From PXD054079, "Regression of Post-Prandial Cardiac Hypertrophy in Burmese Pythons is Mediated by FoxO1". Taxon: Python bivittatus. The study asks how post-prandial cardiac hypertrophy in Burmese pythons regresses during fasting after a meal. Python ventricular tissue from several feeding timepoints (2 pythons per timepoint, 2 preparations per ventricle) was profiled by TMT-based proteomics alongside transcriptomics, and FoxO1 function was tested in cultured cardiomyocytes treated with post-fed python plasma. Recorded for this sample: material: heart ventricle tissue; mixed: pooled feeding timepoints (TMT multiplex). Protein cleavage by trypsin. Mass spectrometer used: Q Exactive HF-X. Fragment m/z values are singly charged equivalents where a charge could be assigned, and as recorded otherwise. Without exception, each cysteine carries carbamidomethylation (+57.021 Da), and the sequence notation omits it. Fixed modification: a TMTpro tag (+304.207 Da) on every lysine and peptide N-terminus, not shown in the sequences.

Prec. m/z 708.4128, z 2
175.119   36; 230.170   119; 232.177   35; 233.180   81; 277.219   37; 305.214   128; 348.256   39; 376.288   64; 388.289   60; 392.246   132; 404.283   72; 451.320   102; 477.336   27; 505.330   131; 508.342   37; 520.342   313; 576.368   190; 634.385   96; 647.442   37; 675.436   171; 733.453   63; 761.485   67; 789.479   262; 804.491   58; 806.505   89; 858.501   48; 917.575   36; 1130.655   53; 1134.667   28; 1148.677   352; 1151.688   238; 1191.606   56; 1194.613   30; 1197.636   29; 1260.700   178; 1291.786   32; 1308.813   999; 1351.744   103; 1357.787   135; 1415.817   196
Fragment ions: {"305.214": "intact tag", "376.288": "a1+", "404.283": "b1+", "451.320": "y1+", "477.336": "a2+", "505.330": "b2+", "508.342": "y2+", "1415.817": "precursor+"}
Peptide: VTSNMAGK [90%]
Calculated monoisotopic mass: 1414.8099 Da | Explained intensity: 15% | From protein: IgGFc-binding protein-like (LOC103051109, A0A9F2R171) | Residues: 1455-1462 | Protein's organism: Python bivittatus | Precursor neutral mass: 1414.811 Da | Order not shown by the fragments: S3-A6